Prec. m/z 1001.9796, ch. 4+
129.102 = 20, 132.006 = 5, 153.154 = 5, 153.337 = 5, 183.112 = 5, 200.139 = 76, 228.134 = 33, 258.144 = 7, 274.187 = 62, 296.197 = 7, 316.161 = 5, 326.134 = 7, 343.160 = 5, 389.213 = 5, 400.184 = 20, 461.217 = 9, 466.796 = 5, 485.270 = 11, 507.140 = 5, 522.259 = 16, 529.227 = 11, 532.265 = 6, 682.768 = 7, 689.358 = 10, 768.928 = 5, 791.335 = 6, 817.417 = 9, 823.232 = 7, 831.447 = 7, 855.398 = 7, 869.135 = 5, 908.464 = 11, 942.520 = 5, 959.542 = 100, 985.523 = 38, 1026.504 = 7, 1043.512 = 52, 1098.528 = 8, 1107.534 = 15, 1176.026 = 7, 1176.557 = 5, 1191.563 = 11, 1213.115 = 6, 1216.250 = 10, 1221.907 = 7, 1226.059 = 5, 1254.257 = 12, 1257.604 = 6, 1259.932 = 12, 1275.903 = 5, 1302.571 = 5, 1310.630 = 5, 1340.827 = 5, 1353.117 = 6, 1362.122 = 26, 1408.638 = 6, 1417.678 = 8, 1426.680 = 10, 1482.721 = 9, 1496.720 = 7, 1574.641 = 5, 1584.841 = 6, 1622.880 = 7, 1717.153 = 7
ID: NIDGIGDQEVIKPEN[+0.9840]GEHQDSTLKEDVPEQGKDDVR
Estimated probability: 90%
Runners-up: none
Modified residues: deamidation on N15
Chemical formula: C166H266N48O67
Monoisotopic mass: 4003.8883 Da
Error: +0.3 ppm
Intensity explained: 50%
Bonds covered: 16 of 35
Protein match: Putative E3 ubiquitin-protein ligase UBR7 (UBR7, Q8N806)
Protein's organism: Homo sapiens
Measured neutral mass: 4003.889 Da
Order taken from the database: N1-I2, I5-D7, Q8-V10, I11-K12, P13-N15, G16-E17, H18-D20, S21-E25, D26-V27, G31-D33, V35-R36
Fragment assignments:
ion	m/z
a2	200.139
b2	228.134
internal KE	258.144
y2	274.187
y8^3	316.161
b3-NH3	326.134
b3	343.160
y3	389.213
b4	400.184
y9^2	522.259
y6	689.358
y7	817.417
y16^2	908.464
y9	1043.512
y19^2	1098.528
y29^3	1107.534
y21^2	1191.563
y11	1257.604
y34^3	1259.932
y24-H2O^2	1353.117
y24^2	1362.122
y26^2	1482.721
y13-H2O	1496.720

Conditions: The sample was obtained from Homo sapiens. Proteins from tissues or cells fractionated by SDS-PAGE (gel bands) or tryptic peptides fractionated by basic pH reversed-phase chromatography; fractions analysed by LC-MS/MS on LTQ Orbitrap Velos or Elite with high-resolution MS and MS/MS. Conditions of this sample: clinical group: histologically normal; time: fetal; material: ovary; extract: basic reversed-phase peptide fractionation; method: basic reversed-phase fractionation, LTQ Orbitrap Elite; fraction: 24. Protein cleavage by trypsin. Fragmentation was carried out by HCD.